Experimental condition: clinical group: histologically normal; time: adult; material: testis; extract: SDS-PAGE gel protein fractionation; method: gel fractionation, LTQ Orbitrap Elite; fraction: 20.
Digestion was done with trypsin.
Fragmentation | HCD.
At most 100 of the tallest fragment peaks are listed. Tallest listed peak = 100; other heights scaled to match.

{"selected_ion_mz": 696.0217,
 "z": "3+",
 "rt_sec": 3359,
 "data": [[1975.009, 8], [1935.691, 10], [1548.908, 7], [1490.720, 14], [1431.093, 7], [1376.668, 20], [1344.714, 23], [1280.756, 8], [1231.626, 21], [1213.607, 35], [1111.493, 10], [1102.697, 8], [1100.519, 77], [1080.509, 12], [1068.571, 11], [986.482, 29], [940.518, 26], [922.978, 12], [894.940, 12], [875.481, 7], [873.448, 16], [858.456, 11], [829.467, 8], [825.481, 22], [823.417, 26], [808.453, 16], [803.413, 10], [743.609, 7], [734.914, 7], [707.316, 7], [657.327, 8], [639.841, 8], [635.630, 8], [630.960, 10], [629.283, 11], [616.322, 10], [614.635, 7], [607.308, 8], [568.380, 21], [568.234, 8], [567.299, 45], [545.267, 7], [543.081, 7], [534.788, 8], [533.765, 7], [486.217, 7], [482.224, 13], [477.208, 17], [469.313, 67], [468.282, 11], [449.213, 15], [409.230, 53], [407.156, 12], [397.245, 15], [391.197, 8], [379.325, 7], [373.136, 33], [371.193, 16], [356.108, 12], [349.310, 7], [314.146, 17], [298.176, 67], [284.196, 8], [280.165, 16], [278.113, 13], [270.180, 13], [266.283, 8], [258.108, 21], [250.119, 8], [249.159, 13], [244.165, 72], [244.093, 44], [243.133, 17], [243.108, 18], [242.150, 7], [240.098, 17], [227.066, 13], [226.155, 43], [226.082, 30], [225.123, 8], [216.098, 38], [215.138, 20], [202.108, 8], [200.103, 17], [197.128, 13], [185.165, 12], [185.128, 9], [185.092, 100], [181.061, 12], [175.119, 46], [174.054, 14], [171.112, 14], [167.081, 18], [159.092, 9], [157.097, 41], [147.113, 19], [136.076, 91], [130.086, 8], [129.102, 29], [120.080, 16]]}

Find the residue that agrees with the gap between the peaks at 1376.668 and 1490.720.
It works out to 114.052, which fits asparagine (N) (residue mass 114.043).

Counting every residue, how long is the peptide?
18 residues.

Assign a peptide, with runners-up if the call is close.
[Acetyl]-AALVAQNYINYQQGTPHR
Chance of being right: 0.99

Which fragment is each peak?
- 185.092: b2+
- 136.076: imm(Y)
- 1100.519: y9+
- 298.176: b3+
- 409.230: y3+
- 175.119: y1+
- 567.299: y5+
- 157.097: a2+
- 1213.607: y10+
- 986.482: y8+
- 823.417: y7+
- 1376.668: y11+
- 167.081: b2-H2O+
- 314.146: internal AQN
- 477.208: internal AQNY
- 280.165: b3-H2O+
- 873.448: b8+
- 397.245: b4+
- 1490.720: y12+
- 270.180: a3+
- 894.940: y15++
- 468.282: b5+
- 284.196: internal ALV
- 607.308: y10++
- 391.197: internal NYI

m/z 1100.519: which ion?
That's y9+ at m/z 1100.519, in other words the last 9 residues (NYQQGTPHR), charge 1+.

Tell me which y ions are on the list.
y1, y3, y5, y7, y8, y9, y10, y11, y12 and y15.

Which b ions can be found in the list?
b2, b3, b4, b5 and b8.